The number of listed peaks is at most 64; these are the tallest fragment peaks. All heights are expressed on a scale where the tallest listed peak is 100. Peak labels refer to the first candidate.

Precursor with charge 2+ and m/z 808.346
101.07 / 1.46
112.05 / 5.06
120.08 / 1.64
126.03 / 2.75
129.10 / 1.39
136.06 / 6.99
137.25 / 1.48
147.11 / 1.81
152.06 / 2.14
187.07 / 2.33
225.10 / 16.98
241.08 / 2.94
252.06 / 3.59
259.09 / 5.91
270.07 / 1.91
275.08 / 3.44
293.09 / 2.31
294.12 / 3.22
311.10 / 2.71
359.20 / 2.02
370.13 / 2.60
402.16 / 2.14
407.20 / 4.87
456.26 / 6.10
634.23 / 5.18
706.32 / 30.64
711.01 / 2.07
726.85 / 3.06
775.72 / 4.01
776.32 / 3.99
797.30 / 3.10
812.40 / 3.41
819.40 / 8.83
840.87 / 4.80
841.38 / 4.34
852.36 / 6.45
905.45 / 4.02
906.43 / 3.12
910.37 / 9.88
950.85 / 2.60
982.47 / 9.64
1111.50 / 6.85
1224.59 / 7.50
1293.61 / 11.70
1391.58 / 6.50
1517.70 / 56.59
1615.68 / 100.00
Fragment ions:
706.32,y(6)
819.40,y(7) +L
982.47,y(8) +Y
1111.50,y(9) +E
1224.59,y(10) +L
1391.58,y(11) +S(ph)
225.10,b(2) +SH
634.23,b(5) +S(ph)LE
797.30,b(6) +Y
910.37,b(7) +L
1293.61,y(11)-H3PO4
294.12,b(3)-H3PO4
407.20,b(4)-H3PO4
812.40,b(7)-H3PO4
1615.68,p
Assignment: SHS(ph)LEYLPSSMER
Reliability: 99%
Modifications: phosphorylation on S3; Elemental formula: C65H103N18O26PS; Share of listed intensity explained: 59%; Bonds covered: 6 of 12; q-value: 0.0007; From protein: Uncharacterized protein (A0A913X194); Taxon: Exaiptasia diaphana; Observed mass: 1614.677 Da

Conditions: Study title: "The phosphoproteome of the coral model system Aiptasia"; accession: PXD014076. The sample comes from Exaiptasia diaphana. Sample conditions: material: whole anemones; extract: TiO2 phosphopeptide enrichment after high pH fractionation. Digestion of the proteins employed trypsin. Where isotope peaks gave a fragment's charge, it was converted to its singly charged m/z.